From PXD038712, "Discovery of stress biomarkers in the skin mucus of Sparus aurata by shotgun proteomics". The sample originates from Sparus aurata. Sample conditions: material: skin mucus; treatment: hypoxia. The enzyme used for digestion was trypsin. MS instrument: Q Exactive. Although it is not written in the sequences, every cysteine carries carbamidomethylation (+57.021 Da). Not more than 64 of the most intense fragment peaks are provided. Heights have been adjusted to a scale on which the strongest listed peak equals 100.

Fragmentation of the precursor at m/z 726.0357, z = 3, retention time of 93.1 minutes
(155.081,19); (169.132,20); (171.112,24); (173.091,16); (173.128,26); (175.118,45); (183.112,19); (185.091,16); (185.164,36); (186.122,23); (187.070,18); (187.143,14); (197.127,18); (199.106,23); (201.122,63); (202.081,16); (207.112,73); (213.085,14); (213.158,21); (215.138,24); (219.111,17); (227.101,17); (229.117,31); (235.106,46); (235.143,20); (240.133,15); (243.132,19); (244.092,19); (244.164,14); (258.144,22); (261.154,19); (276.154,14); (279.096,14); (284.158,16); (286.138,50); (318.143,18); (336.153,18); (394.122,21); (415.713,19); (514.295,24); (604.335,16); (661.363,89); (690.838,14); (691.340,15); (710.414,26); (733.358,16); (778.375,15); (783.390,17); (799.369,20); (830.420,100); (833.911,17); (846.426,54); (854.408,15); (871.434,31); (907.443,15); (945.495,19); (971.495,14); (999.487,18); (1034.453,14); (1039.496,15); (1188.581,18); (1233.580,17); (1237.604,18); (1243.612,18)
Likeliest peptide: YATVLFTHGDQLPEGGTIEK - 90%
Formula: C98H150N24O32 | Monoisotopic mass: 2175.0848 Da | Precursor error: +0.2 ppm | Cleavages seen: 8 of 19 | Source protein: AIG1-type G domain-containing protein (A0A671UQ48) | Position in protein: 142-161 | Protein's organism: Sparus aurata
Peaks accounted for:
830.420  y8+
207.112  a2+
235.106  b2+
871.434  y16++
258.144  y2-H2O+
244.092  internal-EGG
415.713  y8++
318.143  b3-H2O+
336.153  b3+
1243.612  y12+
1233.580  b11+
691.340  y13++ iso1
778.375  b14-NH3++
971.495  y18++
276.154  y2+
690.838  y13++